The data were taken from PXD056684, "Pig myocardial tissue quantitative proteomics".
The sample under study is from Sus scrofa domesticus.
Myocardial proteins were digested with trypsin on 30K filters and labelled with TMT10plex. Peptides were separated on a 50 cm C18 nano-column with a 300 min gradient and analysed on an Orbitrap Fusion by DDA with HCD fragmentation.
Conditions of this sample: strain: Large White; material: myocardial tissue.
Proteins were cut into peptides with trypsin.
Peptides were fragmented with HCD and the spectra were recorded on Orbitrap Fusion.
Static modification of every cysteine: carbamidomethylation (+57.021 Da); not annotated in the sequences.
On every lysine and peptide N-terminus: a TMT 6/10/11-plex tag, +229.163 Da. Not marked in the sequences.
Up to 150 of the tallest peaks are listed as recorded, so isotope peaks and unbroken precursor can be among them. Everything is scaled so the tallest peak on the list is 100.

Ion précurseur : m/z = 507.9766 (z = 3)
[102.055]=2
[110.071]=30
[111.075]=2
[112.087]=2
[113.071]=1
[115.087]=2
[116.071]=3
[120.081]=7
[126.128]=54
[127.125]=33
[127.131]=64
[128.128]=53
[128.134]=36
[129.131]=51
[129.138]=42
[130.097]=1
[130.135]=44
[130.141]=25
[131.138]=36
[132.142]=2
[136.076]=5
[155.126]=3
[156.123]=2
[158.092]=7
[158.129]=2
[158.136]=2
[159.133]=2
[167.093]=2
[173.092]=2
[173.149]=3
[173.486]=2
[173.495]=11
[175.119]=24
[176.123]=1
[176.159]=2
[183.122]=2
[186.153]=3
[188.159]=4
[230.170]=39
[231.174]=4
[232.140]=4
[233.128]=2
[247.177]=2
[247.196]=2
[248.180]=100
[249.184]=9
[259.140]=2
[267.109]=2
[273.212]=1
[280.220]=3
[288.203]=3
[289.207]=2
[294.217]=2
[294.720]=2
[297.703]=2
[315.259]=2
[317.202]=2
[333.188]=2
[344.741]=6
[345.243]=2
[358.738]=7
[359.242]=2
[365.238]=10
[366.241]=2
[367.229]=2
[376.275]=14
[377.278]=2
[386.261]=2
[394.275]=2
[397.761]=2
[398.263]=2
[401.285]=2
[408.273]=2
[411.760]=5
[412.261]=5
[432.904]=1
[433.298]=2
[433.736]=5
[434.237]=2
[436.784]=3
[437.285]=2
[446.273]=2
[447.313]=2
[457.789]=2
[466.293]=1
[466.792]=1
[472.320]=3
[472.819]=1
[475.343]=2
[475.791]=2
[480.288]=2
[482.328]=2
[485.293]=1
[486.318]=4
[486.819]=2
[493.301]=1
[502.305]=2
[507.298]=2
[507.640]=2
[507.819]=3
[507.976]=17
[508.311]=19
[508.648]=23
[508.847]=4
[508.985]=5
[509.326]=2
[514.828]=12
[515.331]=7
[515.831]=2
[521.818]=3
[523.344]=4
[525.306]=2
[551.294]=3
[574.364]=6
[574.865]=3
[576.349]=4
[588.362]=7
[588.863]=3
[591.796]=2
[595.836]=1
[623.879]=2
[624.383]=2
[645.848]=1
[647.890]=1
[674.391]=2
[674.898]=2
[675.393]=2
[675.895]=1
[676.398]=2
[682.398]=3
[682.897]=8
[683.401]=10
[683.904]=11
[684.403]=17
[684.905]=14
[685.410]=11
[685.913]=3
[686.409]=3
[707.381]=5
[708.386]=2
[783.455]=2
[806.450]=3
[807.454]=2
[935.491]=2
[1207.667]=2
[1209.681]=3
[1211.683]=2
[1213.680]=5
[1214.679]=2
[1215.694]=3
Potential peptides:
  KEVGVGFATR (confidence 0.99)
PTMs: only the fixed ones
Theoretical neutral mass: 1520.9081 Da
Share of listed intensity explained: 59%
Backbone bonds with an ion: 9 of 9
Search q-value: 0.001
Observed mass: 1520.908 Da
Specificity: one end was not made by the enzyme
Residues the ladder does not order: none
Fragment matches: 175.119 is y1, 551.294 is y5, 707.381 is y7, 806.450 is y8, 935.491 is y9, 294.217 is b1 2+, 358.738 is b2 2+, 408.273 is b3 2+, 436.784 is b4 2+, 486.318 is b5 2+, 514.828 is b6 2+, 588.362 is b7 2+, 623.879 is b8 2+, 158.092 is y1-NH3, 259.140 is y2-NH3, 502.305 is precursor-NH3 3+, 507.976 is precursor 3+, 102.055 is immonium E, 112.087 is immonium R-NH3, 120.081 is immonium F, 230.170 is cleaved tag, 126.128 is reporter ion, 127.125 is reporter ion, 127.131 is reporter ion, 128.128 is reporter ion, 128.134 is reporter ion, 129.131 is reporter ion, 129.138 is reporter ion, 130.135 is reporter ion, 130.141 is reporter ion, 131.138 is reporter ion, 132.142 is reporter ion isotope, 176.123 is y1 isotope, 231.174 is cleaved tag isotope, 294.720 is b1 2+ isotope, 359.242 is b2 2+ isotope, 437.285 is b4 2+ isotope, 486.819 is b5 2+ isotope, 508.311 is precursor 3+ isotope, 508.648 is precursor 3+ 2nd isotope, 508.985 is precursor 3+ 3rd isotope, 515.331 is b6 2+ isotope, 515.831 is b6 2+ 2nd isotope, 588.863 is b7 2+ isotope, 624.383 is b8 2+ isotope, 708.386 is y7 isotope, 807.454 is y8 isotope